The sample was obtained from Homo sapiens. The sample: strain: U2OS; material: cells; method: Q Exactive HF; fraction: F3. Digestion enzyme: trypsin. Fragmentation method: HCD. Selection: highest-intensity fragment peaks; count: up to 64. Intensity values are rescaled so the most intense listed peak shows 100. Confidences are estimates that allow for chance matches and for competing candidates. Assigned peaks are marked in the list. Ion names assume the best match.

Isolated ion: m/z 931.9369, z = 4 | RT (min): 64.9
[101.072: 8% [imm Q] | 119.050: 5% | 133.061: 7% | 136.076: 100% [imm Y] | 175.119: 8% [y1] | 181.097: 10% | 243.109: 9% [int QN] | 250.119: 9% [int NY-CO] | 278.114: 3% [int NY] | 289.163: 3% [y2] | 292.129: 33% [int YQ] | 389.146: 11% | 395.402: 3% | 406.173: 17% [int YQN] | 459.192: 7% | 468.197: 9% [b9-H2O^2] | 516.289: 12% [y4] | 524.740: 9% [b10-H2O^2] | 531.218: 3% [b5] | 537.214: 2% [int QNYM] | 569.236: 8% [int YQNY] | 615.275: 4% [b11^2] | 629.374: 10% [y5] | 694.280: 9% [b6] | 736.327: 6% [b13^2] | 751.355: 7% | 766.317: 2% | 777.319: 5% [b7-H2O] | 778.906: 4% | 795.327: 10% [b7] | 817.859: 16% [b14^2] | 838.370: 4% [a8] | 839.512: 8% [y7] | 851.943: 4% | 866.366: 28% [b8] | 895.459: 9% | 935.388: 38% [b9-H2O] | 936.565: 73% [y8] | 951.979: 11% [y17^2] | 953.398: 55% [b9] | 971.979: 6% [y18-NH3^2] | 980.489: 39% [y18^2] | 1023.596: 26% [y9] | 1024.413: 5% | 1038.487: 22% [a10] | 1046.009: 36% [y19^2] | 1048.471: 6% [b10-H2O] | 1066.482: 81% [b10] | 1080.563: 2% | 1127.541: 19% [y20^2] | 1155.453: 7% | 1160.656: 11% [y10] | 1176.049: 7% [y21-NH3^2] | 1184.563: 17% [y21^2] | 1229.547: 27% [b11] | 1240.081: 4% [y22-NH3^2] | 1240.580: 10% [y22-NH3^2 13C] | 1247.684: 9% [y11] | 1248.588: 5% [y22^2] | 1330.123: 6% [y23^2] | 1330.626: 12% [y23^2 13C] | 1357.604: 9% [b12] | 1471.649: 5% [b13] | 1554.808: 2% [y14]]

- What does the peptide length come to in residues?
  Residues: 33.

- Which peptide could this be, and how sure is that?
  DDRGSYTASIYQNYMGNSFSGYSHSPPLLQVNR [99%]

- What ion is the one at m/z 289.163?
  Peak at m/z 289.163, assigned y2: the last 2 residues (NR), charge 1+.

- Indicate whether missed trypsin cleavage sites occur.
  1 missed, following R3.